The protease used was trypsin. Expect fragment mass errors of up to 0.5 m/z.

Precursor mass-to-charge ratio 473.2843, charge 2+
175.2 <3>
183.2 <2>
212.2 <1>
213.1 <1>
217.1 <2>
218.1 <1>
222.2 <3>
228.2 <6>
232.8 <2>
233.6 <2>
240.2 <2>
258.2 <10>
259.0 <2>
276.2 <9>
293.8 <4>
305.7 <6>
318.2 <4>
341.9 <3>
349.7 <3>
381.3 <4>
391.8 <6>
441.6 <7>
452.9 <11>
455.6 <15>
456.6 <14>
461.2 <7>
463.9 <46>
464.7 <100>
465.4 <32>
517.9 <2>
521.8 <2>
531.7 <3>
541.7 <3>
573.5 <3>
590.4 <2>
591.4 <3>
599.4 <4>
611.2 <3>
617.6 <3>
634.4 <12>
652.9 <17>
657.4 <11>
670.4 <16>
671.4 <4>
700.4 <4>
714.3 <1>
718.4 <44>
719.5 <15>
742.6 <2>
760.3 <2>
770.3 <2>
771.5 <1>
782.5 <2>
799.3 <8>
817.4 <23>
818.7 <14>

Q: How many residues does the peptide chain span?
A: 8 residues.

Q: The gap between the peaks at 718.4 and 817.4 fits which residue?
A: A gap of 99.0 fits valine (V), residue mass 99.1.

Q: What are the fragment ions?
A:
  276.2 y2+ +EK
  718.4 y6+
  817.4 y7+ +V
  228.2 b2+ +KV
  670.4 b6+
  799.3 b7+ +E
  258.2 y2-H2O+
  599.4 y5-H2O+
  700.4 y6-H2O+
  782.5 b7-NH3+
  463.9 prec-H2O++
  671.4 b6+ iso1
  719.5 y6+ iso1

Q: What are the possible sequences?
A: KVTVLEEK
How sure: near certain, 99%

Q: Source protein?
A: Thyroid receptor-interacting protein 11 (TRIP11, Q15643), residues 1612 to 1619.